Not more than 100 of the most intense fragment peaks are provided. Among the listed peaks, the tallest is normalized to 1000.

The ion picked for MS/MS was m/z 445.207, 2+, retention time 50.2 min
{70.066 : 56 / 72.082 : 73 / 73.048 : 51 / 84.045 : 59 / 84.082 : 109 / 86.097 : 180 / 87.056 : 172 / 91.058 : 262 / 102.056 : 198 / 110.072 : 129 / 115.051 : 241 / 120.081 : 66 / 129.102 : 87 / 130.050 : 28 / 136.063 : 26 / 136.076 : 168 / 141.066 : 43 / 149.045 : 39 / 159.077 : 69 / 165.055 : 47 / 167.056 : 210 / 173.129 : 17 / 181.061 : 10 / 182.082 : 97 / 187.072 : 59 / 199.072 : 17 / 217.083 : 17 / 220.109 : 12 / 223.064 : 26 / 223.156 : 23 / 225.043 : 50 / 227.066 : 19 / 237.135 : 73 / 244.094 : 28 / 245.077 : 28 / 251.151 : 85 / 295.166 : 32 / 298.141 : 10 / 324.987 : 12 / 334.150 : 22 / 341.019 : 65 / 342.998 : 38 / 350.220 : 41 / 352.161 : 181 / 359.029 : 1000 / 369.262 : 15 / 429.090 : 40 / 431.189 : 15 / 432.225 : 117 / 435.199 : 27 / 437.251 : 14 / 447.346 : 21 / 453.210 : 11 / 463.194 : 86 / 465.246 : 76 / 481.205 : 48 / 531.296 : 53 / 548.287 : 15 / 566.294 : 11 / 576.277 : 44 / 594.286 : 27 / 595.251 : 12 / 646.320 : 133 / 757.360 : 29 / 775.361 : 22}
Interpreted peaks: 182.082: y1 +Y, 295.166: y2 +L, 432.225: y3 +H, 531.296: y4 +V, 646.320: y5 +D, 775.361: y6 +E, 115.051: b2 +GG, 244.094: b3 +E, 595.251: b6 +DVH, 757.360: y6-H2O, 87.056: a2, 350.220: internal VHL, 352.161: internal DVH, 465.246: internal DVHL, 481.205: internal EDVH, 72.082: imm. V, 84.045: imm. E-H2O, 86.097: imm. L/I, 102.056: imm. E, 110.072: imm. H, 136.076: imm. Y
Peptide call: GGEDVHLY
Estimated confidence: very high
Alternatives: -
Modified residues: none; Formula: C39H56N10O14; Calculated mass: 888.3977 Da; Intensity explained: 41%; Backbone bonds with an ion: 6 of 7; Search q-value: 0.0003; Neutral mass: 888.399 Da; Order taken from the database: none

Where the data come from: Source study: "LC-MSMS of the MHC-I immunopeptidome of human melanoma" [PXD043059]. Species of origin: Homo sapiens. The study maps the MHC class I immunopeptidome of human melanoma to identify tumor antigens for immunotherapy. HLA class I-bound peptides were immunopurified and sequenced by LC-MS/MS, and the peptides were identified against sample-specific databases built from RNA-sequencing. The deposited runs come from several melanoma samples (cell lines or tumor tissues), each injected once or twice, with no treatment groups. Sample preparation did not include digestion with a protease. Data were collected on orbitrap.